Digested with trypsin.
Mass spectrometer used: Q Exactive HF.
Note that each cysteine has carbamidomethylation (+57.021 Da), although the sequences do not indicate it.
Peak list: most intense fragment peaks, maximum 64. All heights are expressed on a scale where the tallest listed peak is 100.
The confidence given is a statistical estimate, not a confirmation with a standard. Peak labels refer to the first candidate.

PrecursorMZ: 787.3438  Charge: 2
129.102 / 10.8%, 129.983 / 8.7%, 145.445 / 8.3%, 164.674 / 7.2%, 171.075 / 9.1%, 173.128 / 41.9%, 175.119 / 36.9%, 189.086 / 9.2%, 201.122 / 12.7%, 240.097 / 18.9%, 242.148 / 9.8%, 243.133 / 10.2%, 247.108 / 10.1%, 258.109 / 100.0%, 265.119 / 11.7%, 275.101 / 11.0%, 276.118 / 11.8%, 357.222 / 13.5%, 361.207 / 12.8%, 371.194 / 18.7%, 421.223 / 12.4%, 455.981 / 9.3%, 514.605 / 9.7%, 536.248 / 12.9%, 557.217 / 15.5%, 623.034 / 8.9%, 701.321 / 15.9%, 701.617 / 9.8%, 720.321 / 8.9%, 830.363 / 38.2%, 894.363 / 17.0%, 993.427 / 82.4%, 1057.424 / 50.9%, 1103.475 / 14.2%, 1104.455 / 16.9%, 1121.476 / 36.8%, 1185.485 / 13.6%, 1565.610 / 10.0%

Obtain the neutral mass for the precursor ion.
It is 1572.673 Da, since (m/z − 1.00728) × 2 gives that value.

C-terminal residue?
Arginine (R).

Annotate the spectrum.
[(175.12, "y1+"), (421.22, "y3+"), (536.25, "y4+"), (894.36, "y7+"), (1057.42, "y8+"), (1185.49, "y9+"), (189.09, "b2+"), (276.12, "b3+"), (357.22, "y3-CH4SO+"), (701.32, "y6-CH4SO+"), (830.36, "y7-CH4SO+"), (993.43, "y8-CH4SO+"), (1121.48, "y9-CH4SO+"), (171.08, "b2-H2O+"), (258.11, "b3-H2O+"), (371.19, "b4-H2O+")]

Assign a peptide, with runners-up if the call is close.
TSSIQYENDDVM[Oxidation]R (prob. 99%)

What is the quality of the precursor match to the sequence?
Taking 787.3436 as the calculated m/z, the error equals +0.3 ppm.

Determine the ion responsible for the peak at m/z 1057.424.
The signal at m/z 1057.424 is annotated y8+: the last 8 residues (YENDDVMR), charge 1+.

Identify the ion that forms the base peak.
Peak at m/z 258.109, assigned b3-H2O+: the first 3 residues (TSS), charge 1+ after loss of water.

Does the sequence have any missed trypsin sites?
The peptide contains none.